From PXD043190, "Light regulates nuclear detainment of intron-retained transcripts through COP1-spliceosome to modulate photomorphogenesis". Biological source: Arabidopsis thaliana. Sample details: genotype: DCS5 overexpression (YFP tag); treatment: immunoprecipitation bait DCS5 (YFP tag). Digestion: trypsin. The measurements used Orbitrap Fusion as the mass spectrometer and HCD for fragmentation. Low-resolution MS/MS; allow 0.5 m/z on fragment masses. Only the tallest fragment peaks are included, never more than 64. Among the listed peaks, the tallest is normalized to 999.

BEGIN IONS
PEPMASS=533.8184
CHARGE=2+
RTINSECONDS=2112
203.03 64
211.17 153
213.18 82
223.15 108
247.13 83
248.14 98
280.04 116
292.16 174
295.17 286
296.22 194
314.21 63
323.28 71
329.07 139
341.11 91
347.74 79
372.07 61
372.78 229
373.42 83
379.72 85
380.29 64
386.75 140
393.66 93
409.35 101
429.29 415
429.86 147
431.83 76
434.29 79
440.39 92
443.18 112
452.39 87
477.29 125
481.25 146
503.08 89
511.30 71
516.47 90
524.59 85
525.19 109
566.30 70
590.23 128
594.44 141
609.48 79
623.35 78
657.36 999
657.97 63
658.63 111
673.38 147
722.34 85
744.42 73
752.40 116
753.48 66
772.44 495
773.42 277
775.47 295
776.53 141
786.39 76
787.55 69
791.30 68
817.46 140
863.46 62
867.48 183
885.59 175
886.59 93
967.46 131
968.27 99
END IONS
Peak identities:
295.17  y2
590.23  y5
775.47  y7
452.39  y8²⁺
292.16  b2
477.29  b4
673.38  b6
772.44  b7
885.59  b8
867.48  b8-H2O
744.42  a7
773.42  b7+i
776.53  y7+i
Proposed peptide: YKGKPVVLY (confidence 0.99)
Formula: C53H83N11O12
Mass error: -0.0 ppm
Intensity explained: 29%
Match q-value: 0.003